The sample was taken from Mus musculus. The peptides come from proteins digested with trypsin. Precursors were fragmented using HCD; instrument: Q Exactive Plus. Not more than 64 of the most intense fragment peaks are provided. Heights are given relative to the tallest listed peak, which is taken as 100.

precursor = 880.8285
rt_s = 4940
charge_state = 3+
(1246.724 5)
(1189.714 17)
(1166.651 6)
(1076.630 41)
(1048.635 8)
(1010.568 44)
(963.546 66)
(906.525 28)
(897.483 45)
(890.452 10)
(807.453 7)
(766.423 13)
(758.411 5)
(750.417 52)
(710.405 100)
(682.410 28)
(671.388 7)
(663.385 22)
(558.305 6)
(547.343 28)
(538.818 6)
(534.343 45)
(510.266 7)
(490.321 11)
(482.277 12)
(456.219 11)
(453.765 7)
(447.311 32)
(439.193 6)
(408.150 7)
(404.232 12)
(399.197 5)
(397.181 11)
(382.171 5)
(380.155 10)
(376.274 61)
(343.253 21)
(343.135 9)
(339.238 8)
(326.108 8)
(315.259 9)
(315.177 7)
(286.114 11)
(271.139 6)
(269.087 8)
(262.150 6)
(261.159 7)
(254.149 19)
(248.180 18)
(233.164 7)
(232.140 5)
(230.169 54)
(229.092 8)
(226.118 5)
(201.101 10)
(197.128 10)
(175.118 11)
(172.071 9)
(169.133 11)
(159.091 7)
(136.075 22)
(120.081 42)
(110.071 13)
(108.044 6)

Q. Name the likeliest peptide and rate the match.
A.
1. [TMT6plex]-IFGYPVGIIGNNGVLFSESAK[TMT6plex] (99%)

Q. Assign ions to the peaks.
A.
immonium F 120.081
immonium Y 136.075
int(PV-CO) 169.133
int(GN) 172.071
int(PV) 197.128
int(NN) 229.092
intact tag 230.169
int(LF-CO) 233.164
int(PVG) 254.149
int(LF) 261.159
int(NGV) 271.139
int(GNN) 286.114
a1 315.259
int(GNNG) 343.135
b1 343.253
y1 376.274
int(IGNN) 399.197
y2 447.311
b2 490.321
y3 534.343
b3 547.343
y4 663.385
a4 682.410
b4 710.405
y5 750.417
b5 807.453
y6 897.483
b6 906.525
b7 963.546
y7 1010.568
a8 1048.635
b8 1076.630
y9 1166.651
b9 1189.714
b10 1246.724

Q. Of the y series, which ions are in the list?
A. y1, y2, y3, y4, y5, y6, y7 and y9.

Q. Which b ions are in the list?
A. b1, b2, b3, b4, b5, b6, b7, b8, b9 and b10.

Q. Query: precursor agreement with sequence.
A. The theoretical value, m/z 880.8316, yields a relative error of -3.5 ppm.

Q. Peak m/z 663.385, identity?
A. m/z: 663.385 | Ion: y4 | Description: the last 4 residues (ESAK), charge 1+